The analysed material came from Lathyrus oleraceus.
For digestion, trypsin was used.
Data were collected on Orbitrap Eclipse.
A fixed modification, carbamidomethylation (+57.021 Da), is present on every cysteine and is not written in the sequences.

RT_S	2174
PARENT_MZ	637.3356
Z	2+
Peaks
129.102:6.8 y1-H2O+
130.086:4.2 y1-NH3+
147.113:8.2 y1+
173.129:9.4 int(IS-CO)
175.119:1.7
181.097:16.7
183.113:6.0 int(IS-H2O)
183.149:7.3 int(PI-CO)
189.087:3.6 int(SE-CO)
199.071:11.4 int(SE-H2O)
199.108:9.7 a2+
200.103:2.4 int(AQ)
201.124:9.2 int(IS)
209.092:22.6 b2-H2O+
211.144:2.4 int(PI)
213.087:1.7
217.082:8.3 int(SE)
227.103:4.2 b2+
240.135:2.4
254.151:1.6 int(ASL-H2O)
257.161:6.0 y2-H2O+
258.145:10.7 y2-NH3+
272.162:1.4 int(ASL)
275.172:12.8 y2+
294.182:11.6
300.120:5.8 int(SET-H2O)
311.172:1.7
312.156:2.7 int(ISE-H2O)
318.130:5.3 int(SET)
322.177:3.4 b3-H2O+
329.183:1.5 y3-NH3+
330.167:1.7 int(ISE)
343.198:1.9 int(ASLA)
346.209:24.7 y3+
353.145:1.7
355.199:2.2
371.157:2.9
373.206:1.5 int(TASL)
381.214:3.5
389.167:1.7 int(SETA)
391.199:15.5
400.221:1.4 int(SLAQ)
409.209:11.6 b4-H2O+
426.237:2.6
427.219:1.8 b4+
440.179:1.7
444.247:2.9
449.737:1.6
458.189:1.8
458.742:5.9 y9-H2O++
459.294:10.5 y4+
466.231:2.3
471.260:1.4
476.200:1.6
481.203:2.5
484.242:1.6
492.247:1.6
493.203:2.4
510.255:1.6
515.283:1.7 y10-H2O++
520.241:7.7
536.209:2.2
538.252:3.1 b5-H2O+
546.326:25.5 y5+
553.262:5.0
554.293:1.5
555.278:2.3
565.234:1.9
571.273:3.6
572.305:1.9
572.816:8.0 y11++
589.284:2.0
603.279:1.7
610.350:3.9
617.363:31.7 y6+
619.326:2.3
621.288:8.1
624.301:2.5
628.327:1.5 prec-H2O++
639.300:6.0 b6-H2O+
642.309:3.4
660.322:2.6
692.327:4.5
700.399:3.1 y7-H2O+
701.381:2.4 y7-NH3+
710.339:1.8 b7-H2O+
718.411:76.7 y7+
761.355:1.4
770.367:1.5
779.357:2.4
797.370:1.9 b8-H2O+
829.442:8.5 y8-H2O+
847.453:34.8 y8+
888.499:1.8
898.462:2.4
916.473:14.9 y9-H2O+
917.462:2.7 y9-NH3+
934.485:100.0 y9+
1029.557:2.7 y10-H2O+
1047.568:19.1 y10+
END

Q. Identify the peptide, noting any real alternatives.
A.
- EPISETASLAQK 99%

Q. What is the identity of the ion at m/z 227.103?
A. The peak at m/z 227.103 is assigned to b2+, which represents the first 2 residues (EP), charge 1+.

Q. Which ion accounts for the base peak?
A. m/z 934.485 corresponds to y9+, i.e. the last 9 residues (SETASLAQK), charge 1+.

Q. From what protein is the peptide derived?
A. Transmembrane protein (KIW84_071498, A0A9D4ZTS6, Pisum sativum), residues 186 to 197.